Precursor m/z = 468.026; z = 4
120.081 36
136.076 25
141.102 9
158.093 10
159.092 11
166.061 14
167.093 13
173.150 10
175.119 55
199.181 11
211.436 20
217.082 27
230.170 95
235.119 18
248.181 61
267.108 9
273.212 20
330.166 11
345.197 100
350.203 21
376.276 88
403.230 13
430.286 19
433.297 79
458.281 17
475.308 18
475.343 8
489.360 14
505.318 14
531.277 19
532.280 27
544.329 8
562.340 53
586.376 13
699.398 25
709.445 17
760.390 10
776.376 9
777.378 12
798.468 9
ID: DIK[+229.1629]GVSEIVHEGK[+229.1629]
Conf.: confident
Could also be: none in contention
Modified residues: a TMT 6/10/11-plex tag on K3 and a TMT 6/10/11-plex tag on K13; Formula: C77[13C]8H143N19[15N]2O25; Calculated monoisotopic mass: 1868.0773 Da; Intensity explained: 38%; Backbone bonds with an ion: 6 of 12; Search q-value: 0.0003; Taxon: Mus musculus; Neutral mass: 1868.075 Da
Identified fragments: 230.17 [intact tag] | 330.17 [internal SEI] | 350.20 [y4++] | 376.28 [y1] | 433.30 [y2] | 544.33 [y3-H2O] | 562.34 [y3] | 586.38 [b3] | 699.40 [y4] | 798.47 [y5]

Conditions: Biological source: Mus musculus. Sample conditions: material: liver. Digestion protease: trypsin. MS used: Q Exactive HF.